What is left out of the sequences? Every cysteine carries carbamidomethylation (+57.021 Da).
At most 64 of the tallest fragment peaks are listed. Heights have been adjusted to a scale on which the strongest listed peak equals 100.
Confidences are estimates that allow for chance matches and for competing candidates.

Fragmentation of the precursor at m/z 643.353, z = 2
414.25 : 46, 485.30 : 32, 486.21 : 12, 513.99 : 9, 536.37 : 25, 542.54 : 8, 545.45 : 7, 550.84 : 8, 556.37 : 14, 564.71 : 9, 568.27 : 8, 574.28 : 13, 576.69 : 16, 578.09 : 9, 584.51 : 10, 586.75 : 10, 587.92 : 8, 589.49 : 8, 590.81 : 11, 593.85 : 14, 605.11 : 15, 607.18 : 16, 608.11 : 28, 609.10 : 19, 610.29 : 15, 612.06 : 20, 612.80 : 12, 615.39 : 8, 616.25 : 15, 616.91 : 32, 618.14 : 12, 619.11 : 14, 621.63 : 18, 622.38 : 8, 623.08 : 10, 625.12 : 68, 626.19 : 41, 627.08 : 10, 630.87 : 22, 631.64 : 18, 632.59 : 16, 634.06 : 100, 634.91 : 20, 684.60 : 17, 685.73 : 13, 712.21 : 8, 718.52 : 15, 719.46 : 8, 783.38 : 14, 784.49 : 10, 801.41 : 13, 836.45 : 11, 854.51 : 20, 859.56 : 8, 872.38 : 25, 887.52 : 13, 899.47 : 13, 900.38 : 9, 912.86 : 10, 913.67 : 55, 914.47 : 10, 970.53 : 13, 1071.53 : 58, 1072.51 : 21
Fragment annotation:
y4+ 414.25
y5+ 485.30
y6+ 556.37
y9+ 899.47
y10+ 970.53
y11+ 1071.53
y11++ 536.37
b8+ 801.41
b9+ 872.38
b7-H2O+ 712.21
b8-H2O+ 783.38
parent-H2O++ 634.06
y5+ iso1 486.21
y9+ iso1 900.38
y11+ iso1 1072.51
Top hit: TITADDLAAPGLK (very strong)
Theoretical neutral mass: 1284.6925 Da
Share of listed intensity explained: 34%
Bond coverage: 6 of 12
Observed mass: 1284.691 Da
Peptide ends: one end was not made by the enzyme
Stretches of unproven order: T1-I2, D5-L7, P10-K13

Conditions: Only two runs are present: one labelled as a control and one labelled 'PDSSalt', probably a salt treatment or a different sample type. Enzyme used for proteolysis: trypsin. The experiment used CID for fragmentation. The fragment scans are low resolution (about ±0.5 m/z).